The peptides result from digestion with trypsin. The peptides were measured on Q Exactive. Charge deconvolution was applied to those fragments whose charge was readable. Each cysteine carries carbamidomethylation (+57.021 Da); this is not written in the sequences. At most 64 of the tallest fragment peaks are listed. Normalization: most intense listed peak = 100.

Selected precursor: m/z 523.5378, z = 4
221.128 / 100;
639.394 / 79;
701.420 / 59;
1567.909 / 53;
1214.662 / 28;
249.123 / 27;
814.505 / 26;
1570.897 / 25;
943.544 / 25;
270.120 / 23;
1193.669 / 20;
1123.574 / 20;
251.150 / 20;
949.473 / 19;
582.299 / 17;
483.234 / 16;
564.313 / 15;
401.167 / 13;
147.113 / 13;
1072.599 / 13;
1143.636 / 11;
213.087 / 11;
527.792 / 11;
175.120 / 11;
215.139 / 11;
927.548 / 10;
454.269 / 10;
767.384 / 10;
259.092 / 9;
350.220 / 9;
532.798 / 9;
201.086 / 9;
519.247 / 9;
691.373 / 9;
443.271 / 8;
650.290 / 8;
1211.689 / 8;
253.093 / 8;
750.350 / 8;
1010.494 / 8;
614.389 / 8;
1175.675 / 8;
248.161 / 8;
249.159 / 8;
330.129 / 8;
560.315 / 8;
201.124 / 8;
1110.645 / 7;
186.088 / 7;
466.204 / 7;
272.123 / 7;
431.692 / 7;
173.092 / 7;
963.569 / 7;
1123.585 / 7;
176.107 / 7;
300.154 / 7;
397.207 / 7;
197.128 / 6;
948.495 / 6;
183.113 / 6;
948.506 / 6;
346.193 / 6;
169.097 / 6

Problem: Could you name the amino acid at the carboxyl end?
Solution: Asparagine (N).

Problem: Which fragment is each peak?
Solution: y2 270.120; y4 483.234; y5 582.299; y7 767.384; b2 251.150; b3 350.220; b9 963.569; b10 1110.645; b11 1211.689; y2-NH3 253.093; y4-NH3 466.204; y7-NH3 750.350; b11-H2O 1193.669

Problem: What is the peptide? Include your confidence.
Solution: LHVKPSISTFTLGQVNVHN - 99%

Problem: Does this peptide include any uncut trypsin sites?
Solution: It has none.

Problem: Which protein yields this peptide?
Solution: Vitellogenin (NEMVEDRAFT_v1g205229, A7S177), residues 956 to 974.